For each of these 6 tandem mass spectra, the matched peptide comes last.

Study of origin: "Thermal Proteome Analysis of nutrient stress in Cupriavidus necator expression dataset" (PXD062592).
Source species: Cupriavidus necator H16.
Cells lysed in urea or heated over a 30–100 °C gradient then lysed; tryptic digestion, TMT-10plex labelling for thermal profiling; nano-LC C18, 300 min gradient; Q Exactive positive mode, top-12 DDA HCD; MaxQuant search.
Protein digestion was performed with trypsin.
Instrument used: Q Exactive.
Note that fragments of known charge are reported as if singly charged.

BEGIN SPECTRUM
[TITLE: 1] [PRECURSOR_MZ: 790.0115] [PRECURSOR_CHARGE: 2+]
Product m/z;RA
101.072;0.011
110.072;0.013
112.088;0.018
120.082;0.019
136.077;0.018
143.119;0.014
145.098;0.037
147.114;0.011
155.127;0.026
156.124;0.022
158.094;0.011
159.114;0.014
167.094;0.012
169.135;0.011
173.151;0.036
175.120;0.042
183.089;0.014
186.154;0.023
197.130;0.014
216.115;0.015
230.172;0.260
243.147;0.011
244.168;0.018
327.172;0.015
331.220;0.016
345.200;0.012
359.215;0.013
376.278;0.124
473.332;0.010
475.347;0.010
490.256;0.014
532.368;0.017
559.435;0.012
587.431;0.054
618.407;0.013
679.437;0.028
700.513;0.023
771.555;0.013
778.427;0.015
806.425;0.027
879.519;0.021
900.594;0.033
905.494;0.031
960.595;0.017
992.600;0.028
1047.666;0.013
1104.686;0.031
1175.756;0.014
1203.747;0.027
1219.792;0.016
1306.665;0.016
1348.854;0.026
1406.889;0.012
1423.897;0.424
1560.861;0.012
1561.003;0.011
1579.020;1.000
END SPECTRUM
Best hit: (tmt)-K(tmt)IAEFGVK(tmt)
How sure: very strong, 99%
Could also be: n/a
Taxon: Cupriavidus necator; Stretches of unproven order: none
Ion assignments: 120.082 -> F immonium, 230.172 -> tag ion, 376.278 -> y1, 475.347 -> y2, 532.368 -> y3, 559.435 -> a1, 587.431 -> b1, 679.437 -> y4, 700.513 -> b2, 771.555 -> b3, 879.519 -> y6, 900.594 -> b4, 992.600 -> y7, 1047.666 -> b5, 1104.686 -> b6, 1175.756 -> a7, 1203.747 -> b7, 1579.020 -> prec

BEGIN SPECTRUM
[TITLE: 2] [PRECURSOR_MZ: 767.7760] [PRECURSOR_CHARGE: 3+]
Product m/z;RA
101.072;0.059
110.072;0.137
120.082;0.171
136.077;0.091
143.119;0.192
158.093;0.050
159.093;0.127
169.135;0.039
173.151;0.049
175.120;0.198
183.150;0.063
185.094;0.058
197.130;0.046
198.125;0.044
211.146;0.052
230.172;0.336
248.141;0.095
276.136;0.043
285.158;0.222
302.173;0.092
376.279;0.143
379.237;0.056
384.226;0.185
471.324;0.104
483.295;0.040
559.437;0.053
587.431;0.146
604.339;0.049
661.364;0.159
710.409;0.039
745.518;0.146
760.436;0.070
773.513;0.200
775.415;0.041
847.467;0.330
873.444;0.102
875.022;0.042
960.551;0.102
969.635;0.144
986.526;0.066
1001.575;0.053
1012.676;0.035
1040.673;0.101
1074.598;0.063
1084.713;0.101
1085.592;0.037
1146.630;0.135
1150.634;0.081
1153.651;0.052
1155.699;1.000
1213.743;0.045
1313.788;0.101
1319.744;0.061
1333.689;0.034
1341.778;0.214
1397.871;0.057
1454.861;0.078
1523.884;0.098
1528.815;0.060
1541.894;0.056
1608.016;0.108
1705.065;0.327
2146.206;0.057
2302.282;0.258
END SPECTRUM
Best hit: (tmt)-K(tmt)WPVADWISVGSAISAR
How sure: very strong, 99%
Could also be: n/a
Taxon: Cupriavidus necator; Stretches of unproven order: P3-V4, S12-A16
Ion assignments: 158.093 -> y1-NH3, 159.093 -> W immonium, 169.135 -> int(PV-CO), 175.120 -> y1, 197.130 -> int(PV), 230.172 -> tag ion, 559.437 -> a1, 587.431 -> b1, 604.339 -> y6, 661.364 -> y7, 745.518 -> a2, 760.436 -> y8, 773.513 -> b2, 847.467 -> y9, 960.551 -> y10, 969.635 -> b4, 1012.676 -> a5, 1040.673 -> b5, 1146.630 -> y11, 1155.699 -> b6, 1313.788 -> a7, 1341.778 -> b7, 1454.861 -> b8, 1523.884 -> b9-H2O, 1528.815 -> y15, 1541.894 -> b9

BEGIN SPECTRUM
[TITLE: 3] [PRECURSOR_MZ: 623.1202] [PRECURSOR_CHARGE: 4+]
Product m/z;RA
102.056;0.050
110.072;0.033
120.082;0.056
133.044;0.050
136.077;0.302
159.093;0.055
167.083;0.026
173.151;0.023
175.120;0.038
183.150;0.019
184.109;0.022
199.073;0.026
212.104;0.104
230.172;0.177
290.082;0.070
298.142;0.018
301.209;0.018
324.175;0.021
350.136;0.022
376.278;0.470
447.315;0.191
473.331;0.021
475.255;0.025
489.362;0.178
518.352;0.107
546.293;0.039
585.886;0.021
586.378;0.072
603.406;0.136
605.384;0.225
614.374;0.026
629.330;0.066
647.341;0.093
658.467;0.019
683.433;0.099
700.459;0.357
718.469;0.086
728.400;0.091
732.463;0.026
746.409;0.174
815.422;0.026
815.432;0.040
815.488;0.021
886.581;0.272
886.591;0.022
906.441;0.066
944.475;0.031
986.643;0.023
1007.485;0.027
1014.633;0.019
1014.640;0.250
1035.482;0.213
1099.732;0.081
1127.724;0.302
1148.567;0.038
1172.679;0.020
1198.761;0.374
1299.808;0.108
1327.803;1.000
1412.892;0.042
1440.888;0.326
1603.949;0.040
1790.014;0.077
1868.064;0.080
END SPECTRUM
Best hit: (tmt)-AK(tmt)LDQLAELYADPNIK(tmt)
How sure: very strong, 99%
Could also be: n/a
Taxon: Cupriavidus necator; Stretches of unproven order: L3-D4
Ion assignments: 102.056 -> E immonium, 136.077 -> Y immonium, 184.109 -> int(PN-CO), 212.104 -> int(PN), 230.172 -> tag ion, 301.209 -> b1, 350.136 -> int(YAD), 376.278 -> y1, 489.362 -> y2, 586.378 -> y3-NH3, 603.406 -> y3, 658.467 -> b2, 683.433 -> y4-NH3, 700.459 -> y4, 815.488 -> y5, 886.581 -> b4, 986.643 -> a5, 1014.633 -> b5, 1099.732 -> a6, 1127.724 -> b6, 1198.761 -> b7, 1299.808 -> a8, 1327.803 -> b8, 1412.892 -> a9, 1440.888 -> b9, 1603.949 -> b10, 1790.014 -> b12

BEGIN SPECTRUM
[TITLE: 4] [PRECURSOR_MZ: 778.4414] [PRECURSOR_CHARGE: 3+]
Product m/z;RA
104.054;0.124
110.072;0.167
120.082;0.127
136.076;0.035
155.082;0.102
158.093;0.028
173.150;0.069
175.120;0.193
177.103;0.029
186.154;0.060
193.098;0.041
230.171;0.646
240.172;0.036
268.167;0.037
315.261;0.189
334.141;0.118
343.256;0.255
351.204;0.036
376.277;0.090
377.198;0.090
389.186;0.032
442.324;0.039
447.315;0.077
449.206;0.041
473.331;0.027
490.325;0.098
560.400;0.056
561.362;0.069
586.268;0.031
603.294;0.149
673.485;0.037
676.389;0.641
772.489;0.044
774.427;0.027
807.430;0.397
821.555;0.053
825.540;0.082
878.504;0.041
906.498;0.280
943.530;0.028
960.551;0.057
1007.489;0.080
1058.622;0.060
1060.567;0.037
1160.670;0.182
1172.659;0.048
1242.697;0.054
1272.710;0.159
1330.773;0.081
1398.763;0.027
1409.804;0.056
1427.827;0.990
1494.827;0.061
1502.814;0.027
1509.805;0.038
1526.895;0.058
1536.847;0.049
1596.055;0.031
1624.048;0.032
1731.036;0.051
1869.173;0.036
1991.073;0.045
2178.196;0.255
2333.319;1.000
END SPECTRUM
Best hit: (tmt)-IFADMVPGITVK(tmt)PEAMR
How sure: very strong, 99%
Could also be: n/a
Taxon: Cupriavidus necator; Stretches of unproven order: T10-V11, P13-E14, A15-M16
Ion assignments: 104.054 -> M immonium, 120.082 -> F immonium, 155.082 -> int(PG), 158.093 -> y1-NH3, 175.120 -> y1, 230.171 -> tag ion, 268.167 -> int(PGI), 315.261 -> a1, 334.141 -> int(FAD), 343.256 -> b1, 377.198 -> y3, 490.325 -> b2, 561.362 -> b3, 586.268 -> y5-NH3, 603.294 -> y5, 676.389 -> b4, 807.430 -> b5, 825.540 -> int(PGITVK(tmt)), 878.504 -> a6, 906.498 -> b6, 943.530 -> y6-NH3, 960.551 -> y6, 1060.567 -> b8, 1160.670 -> y8, 1330.773 -> y10, 1427.827 -> y11, 1526.895 -> y12, 1731.036 -> b12, 1991.073 -> y16, 2333.319 -> prec

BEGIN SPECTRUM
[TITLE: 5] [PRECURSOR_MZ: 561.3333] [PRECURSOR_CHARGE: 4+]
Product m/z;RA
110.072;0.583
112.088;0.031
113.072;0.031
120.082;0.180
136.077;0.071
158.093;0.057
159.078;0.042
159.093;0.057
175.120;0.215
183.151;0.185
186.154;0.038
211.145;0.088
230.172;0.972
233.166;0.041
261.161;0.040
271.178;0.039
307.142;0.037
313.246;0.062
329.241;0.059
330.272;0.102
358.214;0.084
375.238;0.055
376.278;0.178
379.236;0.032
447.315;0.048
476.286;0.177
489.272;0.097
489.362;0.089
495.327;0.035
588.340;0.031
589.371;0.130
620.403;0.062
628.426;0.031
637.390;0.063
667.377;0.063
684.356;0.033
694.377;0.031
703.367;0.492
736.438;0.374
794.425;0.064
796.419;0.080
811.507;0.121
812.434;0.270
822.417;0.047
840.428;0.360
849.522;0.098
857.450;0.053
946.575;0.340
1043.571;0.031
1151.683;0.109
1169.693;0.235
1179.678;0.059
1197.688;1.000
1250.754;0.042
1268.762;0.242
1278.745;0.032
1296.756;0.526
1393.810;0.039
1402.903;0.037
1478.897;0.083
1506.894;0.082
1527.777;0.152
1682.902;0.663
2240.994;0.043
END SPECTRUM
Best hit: (tmt)-VC(cam)VDHK(tmt)VPIFITSLR
How sure: very strong, 99%
Could also be: n/a
Taxon: Cupriavidus necator; Stretches of unproven order: S13-L14
Ion assignments: 110.072 -> H immonium, 112.088 -> R-NH3 immonium, 120.082 -> F immonium, 158.093 -> y1-NH3, 175.120 -> y1, 183.151 -> int(PI-CO), 211.145 -> int(PI), 230.172 -> tag ion, 233.166 -> int(IF-CO), 261.161 -> int(IF), 271.178 -> y2-NH3, 329.241 -> b1, 358.214 -> y3-NH3, 375.238 -> y3, 476.286 -> y4, 489.272 -> b2, 495.327 -> int(HK(tmt)), 588.340 -> b3, 589.371 -> y5, 703.367 -> b4, 736.438 -> y6, 812.434 -> a5, 822.417 -> b5-H2O, 840.428 -> b5, 849.522 -> y7, 946.575 -> y8, 1169.693 -> a6, 1179.678 -> b6-H2O, 1197.688 -> b6, 1268.762 -> a7, 1278.745 -> b7-H2O, 1296.756 -> b7, 1393.810 -> b8, 1402.903 -> y10, 1478.897 -> a9, 1506.894 -> b9

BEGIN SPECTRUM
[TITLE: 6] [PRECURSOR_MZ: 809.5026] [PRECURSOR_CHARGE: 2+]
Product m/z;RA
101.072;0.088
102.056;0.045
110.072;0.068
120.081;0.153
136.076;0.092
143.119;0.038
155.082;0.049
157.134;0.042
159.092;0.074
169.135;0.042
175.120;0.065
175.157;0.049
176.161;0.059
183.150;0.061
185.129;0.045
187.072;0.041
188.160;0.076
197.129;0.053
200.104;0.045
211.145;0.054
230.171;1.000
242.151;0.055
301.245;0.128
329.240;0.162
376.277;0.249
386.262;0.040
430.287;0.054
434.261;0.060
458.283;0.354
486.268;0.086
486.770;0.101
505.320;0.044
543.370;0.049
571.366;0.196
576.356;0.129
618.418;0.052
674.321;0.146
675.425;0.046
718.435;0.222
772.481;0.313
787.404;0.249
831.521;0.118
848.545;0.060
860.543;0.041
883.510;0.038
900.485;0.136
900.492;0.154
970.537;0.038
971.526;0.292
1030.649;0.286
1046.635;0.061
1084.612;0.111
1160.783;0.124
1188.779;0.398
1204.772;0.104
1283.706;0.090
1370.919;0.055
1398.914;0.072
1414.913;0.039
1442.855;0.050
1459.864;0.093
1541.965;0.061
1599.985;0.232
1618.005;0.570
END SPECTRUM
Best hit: (tmt)-VEIYLK(tmt)PIQG
How sure: strong, 90%
Could also be: n/a
Taxon: Cupriavidus necator; Stretches of unproven order: Y4-K6, P7-I8, Q9-G10
Ion assignments: 101.072 -> Q immonium, 102.056 -> E immonium, 136.076 -> Y immonium, 187.072 -> y2-NH3, 230.171 -> tag ion, 301.245 -> a1, 329.240 -> b1, 430.287 -> a2, 458.283 -> b2, 543.370 -> a3, 571.366 -> b3, 1204.772 -> b6, 1414.913 -> b8, 1618.005 -> prec